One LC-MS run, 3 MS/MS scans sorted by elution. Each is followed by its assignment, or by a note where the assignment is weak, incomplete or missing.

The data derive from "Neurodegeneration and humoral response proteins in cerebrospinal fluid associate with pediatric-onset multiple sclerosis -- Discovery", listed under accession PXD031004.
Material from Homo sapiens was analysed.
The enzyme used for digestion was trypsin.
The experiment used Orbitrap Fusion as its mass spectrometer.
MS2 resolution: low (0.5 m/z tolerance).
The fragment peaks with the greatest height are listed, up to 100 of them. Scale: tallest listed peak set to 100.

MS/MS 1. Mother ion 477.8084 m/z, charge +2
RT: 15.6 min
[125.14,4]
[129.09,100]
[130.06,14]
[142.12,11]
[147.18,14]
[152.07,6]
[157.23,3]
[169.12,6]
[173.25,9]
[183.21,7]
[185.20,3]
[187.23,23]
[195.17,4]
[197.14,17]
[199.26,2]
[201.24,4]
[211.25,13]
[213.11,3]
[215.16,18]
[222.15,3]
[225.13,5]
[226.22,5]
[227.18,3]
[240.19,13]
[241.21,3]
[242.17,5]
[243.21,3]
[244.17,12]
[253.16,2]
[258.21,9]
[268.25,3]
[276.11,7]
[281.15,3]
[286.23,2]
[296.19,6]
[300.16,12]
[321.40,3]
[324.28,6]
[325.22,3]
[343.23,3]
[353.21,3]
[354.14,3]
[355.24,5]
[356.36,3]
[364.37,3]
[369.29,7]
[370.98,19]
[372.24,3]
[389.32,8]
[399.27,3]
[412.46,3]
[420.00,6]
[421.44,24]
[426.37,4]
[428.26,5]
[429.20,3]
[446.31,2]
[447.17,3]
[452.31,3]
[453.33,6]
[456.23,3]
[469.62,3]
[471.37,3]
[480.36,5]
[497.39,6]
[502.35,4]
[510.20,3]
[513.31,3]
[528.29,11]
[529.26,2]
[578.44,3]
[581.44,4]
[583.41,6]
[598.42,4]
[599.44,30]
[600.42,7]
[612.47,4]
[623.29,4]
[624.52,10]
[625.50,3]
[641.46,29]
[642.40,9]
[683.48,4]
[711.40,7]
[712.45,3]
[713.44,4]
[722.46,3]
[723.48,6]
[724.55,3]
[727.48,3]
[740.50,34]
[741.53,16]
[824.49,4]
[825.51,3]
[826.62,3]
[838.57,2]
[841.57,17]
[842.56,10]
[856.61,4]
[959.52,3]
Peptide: QLLSRLPK
Reliability: unlikely
Competing matches: QILSRLPK (unlikely); LQLSRLPK (unlikely)
Fragment assignments (best match):
- y1-H2O, 129.09
- y1, 147.18
- b2-NH3, 225.13
- b2, 242.17
- y2, 244.17
- b3, 355.24
- y4, 513.31
- b5-NH3, 581.44
- b5, 598.42
- b6, 711.40
- b6 13C, 712.45
- y6, 713.44
- y7, 826.62

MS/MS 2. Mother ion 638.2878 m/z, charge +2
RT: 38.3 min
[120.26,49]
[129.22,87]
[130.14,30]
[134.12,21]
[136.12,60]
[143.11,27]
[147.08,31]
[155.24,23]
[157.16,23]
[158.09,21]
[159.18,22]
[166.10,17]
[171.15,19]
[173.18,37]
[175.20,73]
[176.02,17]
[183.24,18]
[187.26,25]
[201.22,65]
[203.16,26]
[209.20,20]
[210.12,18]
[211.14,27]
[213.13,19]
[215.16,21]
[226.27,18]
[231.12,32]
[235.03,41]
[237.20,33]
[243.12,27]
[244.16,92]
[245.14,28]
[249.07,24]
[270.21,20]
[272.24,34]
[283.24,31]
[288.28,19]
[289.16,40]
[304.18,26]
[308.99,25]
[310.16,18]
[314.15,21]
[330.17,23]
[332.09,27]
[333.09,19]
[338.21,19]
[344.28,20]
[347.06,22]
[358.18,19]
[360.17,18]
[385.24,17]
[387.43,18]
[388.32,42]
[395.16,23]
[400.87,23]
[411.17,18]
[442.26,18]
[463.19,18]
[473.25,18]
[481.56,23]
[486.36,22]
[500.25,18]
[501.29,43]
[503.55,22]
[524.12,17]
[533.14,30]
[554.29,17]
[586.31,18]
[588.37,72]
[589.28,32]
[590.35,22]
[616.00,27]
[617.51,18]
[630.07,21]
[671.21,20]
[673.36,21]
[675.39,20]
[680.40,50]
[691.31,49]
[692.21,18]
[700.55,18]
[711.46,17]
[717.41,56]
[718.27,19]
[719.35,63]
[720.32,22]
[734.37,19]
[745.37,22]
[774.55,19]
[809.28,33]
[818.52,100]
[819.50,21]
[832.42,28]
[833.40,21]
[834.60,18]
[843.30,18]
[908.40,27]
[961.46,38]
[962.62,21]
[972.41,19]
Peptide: no peptide assigned

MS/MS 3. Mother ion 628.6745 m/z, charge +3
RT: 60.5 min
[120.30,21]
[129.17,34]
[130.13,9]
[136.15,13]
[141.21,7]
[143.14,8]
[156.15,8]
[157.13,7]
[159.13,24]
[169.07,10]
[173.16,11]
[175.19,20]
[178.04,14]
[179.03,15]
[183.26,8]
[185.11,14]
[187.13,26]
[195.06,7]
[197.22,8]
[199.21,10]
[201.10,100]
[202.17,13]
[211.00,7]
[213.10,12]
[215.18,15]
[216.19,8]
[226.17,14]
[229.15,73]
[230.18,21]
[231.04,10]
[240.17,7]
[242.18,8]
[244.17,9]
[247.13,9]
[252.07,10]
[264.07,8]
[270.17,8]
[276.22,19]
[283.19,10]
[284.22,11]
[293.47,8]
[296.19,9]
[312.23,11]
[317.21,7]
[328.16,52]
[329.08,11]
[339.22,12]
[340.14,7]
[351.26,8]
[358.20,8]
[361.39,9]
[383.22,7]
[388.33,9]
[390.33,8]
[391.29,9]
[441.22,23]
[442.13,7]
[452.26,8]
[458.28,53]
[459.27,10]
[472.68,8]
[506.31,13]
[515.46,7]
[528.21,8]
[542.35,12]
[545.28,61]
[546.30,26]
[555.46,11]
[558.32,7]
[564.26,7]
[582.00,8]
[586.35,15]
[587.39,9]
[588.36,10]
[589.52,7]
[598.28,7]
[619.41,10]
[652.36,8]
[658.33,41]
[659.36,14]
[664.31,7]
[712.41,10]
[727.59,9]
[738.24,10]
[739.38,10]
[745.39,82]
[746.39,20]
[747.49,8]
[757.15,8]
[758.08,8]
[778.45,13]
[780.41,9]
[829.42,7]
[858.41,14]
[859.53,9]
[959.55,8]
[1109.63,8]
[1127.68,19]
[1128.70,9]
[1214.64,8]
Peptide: unidentified